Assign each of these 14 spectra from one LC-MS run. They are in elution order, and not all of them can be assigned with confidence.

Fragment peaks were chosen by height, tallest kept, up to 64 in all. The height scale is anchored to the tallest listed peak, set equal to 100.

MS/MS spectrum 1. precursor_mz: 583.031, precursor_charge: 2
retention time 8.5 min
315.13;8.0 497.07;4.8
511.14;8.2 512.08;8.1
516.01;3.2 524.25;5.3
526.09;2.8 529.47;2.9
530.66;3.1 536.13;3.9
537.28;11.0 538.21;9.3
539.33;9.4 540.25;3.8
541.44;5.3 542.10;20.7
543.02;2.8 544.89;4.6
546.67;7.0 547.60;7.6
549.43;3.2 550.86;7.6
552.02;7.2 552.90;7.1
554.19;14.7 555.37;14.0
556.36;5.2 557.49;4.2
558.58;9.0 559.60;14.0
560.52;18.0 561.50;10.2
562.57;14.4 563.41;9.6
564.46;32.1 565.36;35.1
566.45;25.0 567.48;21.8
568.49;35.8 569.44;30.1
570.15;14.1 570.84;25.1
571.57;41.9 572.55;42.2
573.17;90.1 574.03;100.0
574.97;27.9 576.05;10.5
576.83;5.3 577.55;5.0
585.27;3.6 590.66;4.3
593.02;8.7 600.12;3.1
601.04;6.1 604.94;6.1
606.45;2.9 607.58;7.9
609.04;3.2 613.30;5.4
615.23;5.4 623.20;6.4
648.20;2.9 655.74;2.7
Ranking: none found

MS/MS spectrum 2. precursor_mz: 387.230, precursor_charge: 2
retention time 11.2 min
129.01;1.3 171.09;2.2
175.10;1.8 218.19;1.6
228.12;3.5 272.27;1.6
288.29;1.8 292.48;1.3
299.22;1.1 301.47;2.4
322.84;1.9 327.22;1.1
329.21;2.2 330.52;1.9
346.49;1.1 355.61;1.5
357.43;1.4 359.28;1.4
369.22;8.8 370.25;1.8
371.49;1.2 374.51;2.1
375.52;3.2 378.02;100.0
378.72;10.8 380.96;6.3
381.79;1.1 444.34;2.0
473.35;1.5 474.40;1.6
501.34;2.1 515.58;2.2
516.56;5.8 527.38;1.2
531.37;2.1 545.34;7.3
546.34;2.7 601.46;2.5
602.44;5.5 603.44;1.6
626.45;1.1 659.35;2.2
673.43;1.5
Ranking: no confident match

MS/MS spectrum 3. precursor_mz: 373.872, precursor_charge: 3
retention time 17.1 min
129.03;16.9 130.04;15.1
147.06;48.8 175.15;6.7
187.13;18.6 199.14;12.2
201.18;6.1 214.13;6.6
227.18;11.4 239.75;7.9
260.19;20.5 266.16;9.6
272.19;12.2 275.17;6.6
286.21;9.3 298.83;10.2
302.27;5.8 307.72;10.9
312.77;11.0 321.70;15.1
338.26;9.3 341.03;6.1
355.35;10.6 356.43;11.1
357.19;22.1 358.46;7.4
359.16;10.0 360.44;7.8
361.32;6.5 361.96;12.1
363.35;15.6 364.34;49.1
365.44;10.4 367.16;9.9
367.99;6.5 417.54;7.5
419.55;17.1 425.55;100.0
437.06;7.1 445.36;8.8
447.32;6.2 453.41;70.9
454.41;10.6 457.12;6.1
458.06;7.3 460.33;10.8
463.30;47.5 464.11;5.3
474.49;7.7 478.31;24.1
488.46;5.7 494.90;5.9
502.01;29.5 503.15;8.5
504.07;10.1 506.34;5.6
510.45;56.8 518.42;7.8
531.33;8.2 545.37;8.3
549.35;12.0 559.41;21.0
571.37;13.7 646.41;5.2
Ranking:
1) LKDITADTSR (0.80)
Marked peaks: 478.31 [y4], 357.19 [b3], 363.35 [y3], 321.70 [b6 2+], 571.37 [b5], 549.35 [y5], 312.77 [b6-H2O 2+], 460.33 [y4-H2O], 504.07 [y9 2+], 286.21 [b5 2+], 239.75 [y4 2+], 175.15 [y1], 275.17 [y5 2+]

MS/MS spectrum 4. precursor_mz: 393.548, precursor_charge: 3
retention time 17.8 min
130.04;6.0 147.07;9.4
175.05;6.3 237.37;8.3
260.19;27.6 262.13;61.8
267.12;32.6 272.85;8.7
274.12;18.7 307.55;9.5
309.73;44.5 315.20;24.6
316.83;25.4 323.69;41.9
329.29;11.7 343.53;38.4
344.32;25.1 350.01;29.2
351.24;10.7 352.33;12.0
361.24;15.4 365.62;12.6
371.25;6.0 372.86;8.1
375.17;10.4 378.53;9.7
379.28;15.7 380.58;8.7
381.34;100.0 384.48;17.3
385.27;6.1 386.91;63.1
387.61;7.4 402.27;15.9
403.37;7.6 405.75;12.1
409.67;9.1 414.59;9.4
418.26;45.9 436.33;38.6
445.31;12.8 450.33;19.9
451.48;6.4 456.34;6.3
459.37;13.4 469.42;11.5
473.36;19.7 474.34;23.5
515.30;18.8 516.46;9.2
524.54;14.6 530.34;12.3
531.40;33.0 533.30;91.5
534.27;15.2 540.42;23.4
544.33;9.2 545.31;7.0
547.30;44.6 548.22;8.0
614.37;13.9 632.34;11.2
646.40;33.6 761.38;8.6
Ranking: unknown

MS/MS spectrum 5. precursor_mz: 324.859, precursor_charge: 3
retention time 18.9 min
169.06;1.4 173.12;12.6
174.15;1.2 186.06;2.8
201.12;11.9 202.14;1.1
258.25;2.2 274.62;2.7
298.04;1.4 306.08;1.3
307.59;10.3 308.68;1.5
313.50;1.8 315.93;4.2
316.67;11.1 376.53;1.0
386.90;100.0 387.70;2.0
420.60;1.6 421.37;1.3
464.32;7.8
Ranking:
1) EAWKLAVR (0.45)
Marked peaks: 386.90 [y6 2+], 173.12 [a2 or y3 2+], 201.12 [b2]

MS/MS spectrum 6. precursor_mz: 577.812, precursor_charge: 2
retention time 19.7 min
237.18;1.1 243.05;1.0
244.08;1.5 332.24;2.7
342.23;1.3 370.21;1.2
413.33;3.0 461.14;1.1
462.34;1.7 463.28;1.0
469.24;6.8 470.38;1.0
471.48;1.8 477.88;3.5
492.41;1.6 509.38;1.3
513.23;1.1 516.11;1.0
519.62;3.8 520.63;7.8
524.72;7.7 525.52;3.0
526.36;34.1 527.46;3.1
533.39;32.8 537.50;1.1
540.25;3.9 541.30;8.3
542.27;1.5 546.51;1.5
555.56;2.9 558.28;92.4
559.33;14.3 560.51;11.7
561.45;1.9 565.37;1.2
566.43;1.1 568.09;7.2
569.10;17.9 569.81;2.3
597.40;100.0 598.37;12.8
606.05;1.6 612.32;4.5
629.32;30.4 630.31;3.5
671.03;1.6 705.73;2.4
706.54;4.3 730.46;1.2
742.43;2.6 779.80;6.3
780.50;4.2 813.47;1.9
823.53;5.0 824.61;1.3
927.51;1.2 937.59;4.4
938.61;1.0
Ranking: none found

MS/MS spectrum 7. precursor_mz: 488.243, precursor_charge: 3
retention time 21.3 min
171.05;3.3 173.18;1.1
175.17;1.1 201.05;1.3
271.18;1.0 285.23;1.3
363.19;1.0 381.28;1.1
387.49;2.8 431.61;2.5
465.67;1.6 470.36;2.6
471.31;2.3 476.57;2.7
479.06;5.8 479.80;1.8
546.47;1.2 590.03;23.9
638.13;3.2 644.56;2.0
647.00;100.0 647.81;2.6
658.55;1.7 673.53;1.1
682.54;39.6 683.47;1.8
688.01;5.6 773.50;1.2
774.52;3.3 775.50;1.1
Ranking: no peptide assigned

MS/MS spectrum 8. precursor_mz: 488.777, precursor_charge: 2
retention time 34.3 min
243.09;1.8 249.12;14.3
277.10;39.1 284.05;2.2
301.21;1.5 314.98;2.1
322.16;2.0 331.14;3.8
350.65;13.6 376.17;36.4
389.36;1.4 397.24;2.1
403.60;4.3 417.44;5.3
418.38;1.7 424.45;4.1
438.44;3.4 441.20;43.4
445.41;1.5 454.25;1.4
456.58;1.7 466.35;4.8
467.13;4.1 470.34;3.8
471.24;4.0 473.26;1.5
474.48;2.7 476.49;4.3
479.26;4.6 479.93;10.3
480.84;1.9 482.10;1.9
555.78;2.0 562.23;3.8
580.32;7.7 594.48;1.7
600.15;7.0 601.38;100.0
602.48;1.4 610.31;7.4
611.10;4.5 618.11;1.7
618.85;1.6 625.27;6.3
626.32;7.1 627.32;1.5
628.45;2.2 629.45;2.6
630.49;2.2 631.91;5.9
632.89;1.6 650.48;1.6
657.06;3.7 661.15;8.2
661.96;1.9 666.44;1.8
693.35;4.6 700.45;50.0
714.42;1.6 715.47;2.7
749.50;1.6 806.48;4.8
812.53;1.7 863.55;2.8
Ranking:
1) IYVPTVER (0.65)
Marked peaks: 601.38 [y5], 700.45 [y6], 277.10 [b2], 376.17 [b3], 249.12 [a2], 350.65 [y6 2+], 479.93 [parent-H2O 2+], 863.55 [y7], 602.48 [y5 isotope]

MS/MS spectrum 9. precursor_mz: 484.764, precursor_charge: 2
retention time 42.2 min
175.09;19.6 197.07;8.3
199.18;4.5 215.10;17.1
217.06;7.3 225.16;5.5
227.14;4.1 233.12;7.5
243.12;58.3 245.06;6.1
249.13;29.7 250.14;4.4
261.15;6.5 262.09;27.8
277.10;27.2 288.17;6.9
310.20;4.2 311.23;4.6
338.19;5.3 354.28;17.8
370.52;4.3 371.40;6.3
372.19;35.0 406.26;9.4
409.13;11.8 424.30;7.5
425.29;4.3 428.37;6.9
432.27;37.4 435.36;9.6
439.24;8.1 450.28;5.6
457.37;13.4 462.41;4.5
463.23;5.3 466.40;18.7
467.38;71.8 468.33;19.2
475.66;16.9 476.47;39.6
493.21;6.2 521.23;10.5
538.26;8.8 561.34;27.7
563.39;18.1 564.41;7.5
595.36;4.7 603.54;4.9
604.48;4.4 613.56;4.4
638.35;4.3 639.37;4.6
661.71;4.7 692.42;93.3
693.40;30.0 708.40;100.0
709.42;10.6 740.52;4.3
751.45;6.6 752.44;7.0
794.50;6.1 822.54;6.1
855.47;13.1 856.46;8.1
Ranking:
1) IYEQFLR (0.90)
Mods: none; Formula: C46H69N11O12
Marked peaks: 692.42 [y5], 693.40 [y5 isotope], 249.13 [a2], 277.10 [b2], 175.09 [y1], 563.39 [y4], 475.66 [parent-H2O 2+], 855.47 [y6], 435.36 [y3], 406.26 [b3], 856.46 [y6 isotope], 564.41 [y4 isotope], 288.17 [y2], 428.37 [y6 2+], 794.50 [b6]

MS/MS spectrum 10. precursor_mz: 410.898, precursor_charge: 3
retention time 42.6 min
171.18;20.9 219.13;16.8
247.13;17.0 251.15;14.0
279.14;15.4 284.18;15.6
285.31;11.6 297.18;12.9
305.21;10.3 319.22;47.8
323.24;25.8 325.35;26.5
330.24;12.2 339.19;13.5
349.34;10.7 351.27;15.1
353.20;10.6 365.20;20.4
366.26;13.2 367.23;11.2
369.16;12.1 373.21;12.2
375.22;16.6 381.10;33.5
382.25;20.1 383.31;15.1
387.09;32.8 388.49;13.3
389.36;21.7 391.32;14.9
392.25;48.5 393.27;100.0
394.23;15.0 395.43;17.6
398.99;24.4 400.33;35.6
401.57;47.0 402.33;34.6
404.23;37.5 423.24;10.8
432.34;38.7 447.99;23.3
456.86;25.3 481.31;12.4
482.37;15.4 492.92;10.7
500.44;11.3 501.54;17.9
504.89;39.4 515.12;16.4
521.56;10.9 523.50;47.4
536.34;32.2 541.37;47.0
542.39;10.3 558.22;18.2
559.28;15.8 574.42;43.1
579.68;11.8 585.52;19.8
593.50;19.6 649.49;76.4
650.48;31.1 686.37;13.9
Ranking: no peptide assigned

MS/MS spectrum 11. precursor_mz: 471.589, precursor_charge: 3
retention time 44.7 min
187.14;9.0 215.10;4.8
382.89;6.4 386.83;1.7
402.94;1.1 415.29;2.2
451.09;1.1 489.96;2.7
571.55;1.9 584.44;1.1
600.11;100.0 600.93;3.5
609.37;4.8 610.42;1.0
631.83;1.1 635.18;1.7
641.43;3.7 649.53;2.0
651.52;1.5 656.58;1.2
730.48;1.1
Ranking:
1) AAKEIKYYAEAR (0.90)
Mods: none; Formula: C64H101N17O19
Marked peaks: 609.37 [y5], 641.43 [b6], 610.42 [y5 isotope]

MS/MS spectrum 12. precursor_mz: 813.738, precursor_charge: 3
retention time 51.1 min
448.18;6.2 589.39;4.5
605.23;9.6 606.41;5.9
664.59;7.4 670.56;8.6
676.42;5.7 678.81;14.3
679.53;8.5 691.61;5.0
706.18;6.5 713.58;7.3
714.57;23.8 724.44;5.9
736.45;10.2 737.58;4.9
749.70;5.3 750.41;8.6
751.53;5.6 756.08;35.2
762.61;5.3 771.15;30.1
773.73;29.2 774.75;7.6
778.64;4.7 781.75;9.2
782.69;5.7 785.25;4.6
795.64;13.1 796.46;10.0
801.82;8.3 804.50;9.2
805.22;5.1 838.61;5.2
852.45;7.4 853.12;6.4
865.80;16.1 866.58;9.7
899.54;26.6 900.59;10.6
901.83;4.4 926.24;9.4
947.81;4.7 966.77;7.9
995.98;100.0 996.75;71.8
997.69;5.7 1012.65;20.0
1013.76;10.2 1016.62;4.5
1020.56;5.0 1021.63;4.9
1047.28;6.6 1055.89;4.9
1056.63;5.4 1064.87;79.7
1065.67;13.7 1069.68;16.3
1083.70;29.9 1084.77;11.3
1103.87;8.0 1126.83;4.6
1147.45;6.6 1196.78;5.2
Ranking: none found

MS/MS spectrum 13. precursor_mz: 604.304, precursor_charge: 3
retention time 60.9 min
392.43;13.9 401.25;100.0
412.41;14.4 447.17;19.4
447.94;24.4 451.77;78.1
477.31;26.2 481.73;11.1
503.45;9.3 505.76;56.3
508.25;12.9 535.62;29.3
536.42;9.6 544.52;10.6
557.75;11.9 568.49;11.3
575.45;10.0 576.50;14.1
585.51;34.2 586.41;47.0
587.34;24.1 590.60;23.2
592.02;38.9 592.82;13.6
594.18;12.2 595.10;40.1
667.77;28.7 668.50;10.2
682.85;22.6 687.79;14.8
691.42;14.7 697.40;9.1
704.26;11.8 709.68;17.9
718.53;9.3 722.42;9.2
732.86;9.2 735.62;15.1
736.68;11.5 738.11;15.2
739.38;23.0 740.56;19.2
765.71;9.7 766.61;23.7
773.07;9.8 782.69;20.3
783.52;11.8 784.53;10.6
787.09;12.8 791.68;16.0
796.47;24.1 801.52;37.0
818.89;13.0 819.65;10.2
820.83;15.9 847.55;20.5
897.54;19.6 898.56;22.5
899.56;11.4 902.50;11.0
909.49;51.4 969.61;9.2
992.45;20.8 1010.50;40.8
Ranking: unknown

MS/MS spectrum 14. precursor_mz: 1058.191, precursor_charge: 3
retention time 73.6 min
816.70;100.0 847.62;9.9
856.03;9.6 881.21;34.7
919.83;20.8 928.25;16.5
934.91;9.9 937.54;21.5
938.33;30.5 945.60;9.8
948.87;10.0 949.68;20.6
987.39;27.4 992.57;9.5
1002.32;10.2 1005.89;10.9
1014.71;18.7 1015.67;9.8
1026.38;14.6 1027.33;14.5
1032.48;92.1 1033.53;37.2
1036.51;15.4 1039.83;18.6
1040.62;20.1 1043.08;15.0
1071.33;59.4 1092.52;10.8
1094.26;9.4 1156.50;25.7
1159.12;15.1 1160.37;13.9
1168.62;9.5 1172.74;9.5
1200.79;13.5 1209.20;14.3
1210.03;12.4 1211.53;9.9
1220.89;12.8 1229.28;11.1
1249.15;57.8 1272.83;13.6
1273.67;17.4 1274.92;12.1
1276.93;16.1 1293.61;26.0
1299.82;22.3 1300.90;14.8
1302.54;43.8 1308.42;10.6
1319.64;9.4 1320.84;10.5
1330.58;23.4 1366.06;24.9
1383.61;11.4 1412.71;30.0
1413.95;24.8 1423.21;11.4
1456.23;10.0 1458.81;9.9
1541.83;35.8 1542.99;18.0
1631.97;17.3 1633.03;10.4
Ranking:
1) AEEIAYGQGLPAVIEPNM(+15.99)PM(+15.99)IDAIVEDVR (0.90)
Mods: oxidation on M18 and oxidation on M20; Formula: C138H222N34O47S2
Marked peaks: 816.70 [y14 2+], 1032.48 [b10], 1071.33 [y19 2+], 1033.53 [b10 isotope], 1541.83 [b15], 881.21 [y15 2+], 1412.71 [b14], 987.39 [y17 2+], 1156.50 [y21 2+], 1366.06 [y25 2+], 1330.58 [y24 2+], 1299.82 [b13], 937.54 [y16 2+], 1542.99 [b15 isotope], 1273.67 [y11], 1631.97 [y14], 1300.90 [b13 isotope], 1200.79 [b12], 1633.03 [y14 isotope]

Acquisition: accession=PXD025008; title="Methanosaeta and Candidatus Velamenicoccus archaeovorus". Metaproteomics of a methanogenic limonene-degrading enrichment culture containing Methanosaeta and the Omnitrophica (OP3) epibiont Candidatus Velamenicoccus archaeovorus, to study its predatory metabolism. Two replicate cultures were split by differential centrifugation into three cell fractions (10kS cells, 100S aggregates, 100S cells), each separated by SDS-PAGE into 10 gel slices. Conditions of this sample: run type: fraction series; organism: Methanosaeta and Candidatus Velamenicoccus archaeovorus (enrichment culture); material: cells; medium: methanogenic medium with limonene as carbon source; fraction: gel slice 10. The protein sample was treated with trypsin for digestion. Instrument: LTQ Orbitrap Velos, CID. Expect fragment mass errors of up to 0.5 m/z.